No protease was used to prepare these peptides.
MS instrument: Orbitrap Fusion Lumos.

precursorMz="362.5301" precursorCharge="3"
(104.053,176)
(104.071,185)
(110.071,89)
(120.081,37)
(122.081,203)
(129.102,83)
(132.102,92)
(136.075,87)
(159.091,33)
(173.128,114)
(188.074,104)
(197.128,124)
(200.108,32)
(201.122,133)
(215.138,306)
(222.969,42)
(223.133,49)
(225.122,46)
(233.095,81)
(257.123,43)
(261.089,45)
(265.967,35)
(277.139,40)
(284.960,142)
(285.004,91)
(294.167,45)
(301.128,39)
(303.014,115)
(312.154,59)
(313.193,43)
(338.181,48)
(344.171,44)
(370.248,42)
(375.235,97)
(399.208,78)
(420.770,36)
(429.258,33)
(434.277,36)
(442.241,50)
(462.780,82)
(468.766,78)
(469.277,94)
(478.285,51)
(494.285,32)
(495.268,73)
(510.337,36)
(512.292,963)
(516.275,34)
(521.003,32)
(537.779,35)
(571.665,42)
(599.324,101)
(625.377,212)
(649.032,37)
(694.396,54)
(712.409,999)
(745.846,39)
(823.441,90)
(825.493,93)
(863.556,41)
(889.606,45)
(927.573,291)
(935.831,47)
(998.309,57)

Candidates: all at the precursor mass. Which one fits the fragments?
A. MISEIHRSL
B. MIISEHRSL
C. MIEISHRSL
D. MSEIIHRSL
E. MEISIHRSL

Candidate E. b and y ions matched: 5 for A, 3 for B, 5 for C, 5 for D and 8 for E.

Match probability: 99%
Fragment assignments: 104.053 -> immonium M, 110.071 -> immonium H, 132.102 -> y1, 201.122 -> y2-H2O, 233.095 -> a2, 261.089 -> b2, 294.167 -> int HR, 313.193 -> y5^2, 338.181 -> int SIH, 375.235 -> y3, 468.766 -> y8-H2O^2, 494.285 -> y4-H2O, 495.268 -> y4-NH3, 512.292 -> y4, 625.377 -> y5, 694.396 -> y6-H2O, 712.409 -> y6, 825.493 -> y7